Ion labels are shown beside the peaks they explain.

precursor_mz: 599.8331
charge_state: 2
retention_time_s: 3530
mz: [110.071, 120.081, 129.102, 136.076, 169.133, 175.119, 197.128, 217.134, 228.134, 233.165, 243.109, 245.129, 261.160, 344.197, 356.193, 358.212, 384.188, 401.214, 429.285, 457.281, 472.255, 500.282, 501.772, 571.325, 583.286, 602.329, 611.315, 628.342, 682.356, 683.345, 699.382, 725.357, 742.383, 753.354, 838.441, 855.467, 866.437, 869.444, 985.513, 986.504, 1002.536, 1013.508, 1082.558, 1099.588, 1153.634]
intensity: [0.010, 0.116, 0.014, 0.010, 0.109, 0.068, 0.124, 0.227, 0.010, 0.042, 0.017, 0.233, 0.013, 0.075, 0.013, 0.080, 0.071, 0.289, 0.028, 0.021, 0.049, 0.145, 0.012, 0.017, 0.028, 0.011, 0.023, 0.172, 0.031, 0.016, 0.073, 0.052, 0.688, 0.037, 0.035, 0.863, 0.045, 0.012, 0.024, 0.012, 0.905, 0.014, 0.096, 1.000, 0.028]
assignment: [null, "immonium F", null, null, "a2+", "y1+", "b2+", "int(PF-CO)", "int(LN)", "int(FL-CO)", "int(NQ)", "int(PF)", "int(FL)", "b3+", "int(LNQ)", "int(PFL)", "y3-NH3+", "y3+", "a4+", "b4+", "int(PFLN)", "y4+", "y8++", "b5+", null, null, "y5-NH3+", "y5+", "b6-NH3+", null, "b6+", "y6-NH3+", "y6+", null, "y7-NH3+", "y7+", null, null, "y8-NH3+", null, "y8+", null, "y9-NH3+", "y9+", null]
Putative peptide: VPFLNQVPER
Confidence: very high
Observed mass: 1197.652 Da | Order taken from the database: P8-E9

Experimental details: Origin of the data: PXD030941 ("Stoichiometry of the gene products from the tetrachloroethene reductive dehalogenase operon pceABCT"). Protease used: trypsin. What were the spectra measured on? Orbitrap Exploris 480.